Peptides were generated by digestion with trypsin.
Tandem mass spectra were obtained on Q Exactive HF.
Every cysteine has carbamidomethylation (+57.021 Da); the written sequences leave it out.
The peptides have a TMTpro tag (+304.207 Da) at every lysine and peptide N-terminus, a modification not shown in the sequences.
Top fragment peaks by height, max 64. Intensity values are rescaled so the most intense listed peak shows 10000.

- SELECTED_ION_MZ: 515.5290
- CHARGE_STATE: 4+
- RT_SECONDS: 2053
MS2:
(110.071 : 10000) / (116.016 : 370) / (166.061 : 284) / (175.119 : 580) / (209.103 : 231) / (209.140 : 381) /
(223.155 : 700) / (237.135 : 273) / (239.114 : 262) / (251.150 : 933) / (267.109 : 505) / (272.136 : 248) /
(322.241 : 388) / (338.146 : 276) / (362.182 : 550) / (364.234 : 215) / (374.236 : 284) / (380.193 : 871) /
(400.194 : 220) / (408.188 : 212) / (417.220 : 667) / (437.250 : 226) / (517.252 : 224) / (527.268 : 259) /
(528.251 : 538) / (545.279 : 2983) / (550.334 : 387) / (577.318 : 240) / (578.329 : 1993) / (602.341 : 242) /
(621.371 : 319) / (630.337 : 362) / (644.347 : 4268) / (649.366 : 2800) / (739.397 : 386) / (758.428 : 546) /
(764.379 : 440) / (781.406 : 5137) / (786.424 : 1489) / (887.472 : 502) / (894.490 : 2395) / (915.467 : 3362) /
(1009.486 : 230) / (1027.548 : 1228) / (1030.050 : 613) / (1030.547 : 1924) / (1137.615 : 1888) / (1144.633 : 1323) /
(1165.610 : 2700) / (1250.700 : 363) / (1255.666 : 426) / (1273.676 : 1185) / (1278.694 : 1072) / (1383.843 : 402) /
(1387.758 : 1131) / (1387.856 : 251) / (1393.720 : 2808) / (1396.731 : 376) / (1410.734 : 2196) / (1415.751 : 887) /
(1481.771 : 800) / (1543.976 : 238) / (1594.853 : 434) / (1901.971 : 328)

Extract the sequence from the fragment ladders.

The uncharged mass of the precursor at m/z 515.5290 (4+) is 2058.087 Da.

Start at 19.018 (water plus a proton) and follow the y series from the C-terminus:
y1 175.119: +156.101 = R
y3 417.220: +242.101 = a gap that could be N + Q
y4 545.279: +128.059 = Q
y5 644.347: +99.068 = V
y6 781.406: +137.059 = H
y7 894.490: +113.084 = L/I
y9 1144.633: +250.143 = a gap that could be H + L/I
y10 1273.676: +129.043 = E
y11 1410.734: +137.058 = H
y12 1481.771: +71.037 = A
y13 1594.853: +113.082 = L/I
How far from the last y ion to MH+? 464.24 = C(+57.02) with the terminal +304.21

Starting from a proton (1.007), the b series reads from the N-terminus:
b2 578.329: +577.322 = a gap that could be C(+57.02) + L/I, or S + W, after taking off the terminal +304.21
b3 649.366: +71.037 = A
b4 786.424: +137.058 = H
b5 915.467: +129.043 = E
b7 1165.610: +250.143 = a gap that could be H + L/I
b8 1278.694: +113.084 = L/I
b9 1415.751: +137.057 = H

These steps get as far as CLAHE[250.143 Da]LHVQ[242.101 Da]R, leaving the gaps open. Leu and Ile weigh the same, so both are written L.

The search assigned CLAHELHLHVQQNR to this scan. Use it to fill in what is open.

Gap 250.143 -> LH (250.143)
Gap 242.101 -> QN (242.102)
Calculated mass 2058.087 Da; observed 2058.087 Da.

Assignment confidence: almost certain, 99%
Peak annotations: 110.071 imm(H), 781.406 y6, 644.347 y5, 915.467 b5, 545.279 y4, 1393.720 y11-NH3, 649.366 b3, 1165.610 b7, 894.490 y7, 1410.734 y11, 578.329 b2, 1137.615 a7, 786.424 b4, 1144.633 y9, 1273.676 y10, 1387.758 a9, 1278.694 b8, 251.150 internal-LH, 1415.751 b9, 380.193 internal-HEL, 1481.771 y12, 223.155 internal-LH-CO, 417.220 y3, 1030.050 precursor(2+), 175.119 y1, 362.182 internal-HEL-H2O, 758.428 a4, 528.251 y4-NH3, 267.109 internal-HE, 887.472 a5, 764.379 y6-NH3, 1594.853 y13, 1255.666 y10-H2O, 550.334 a2, 209.140 internal-HV-CO, 1250.700 a8, 621.371 a3, 338.146 internal-AHE, 237.135 internal-HV, 239.114 internal-HE-CO, 527.268 y4-H2O, 272.136 y2-NH3, 209.103 internal-AH, 437.250 a1, 517.252 internal-HELH, 400.194 y3-NH3, 364.234 internal-LHL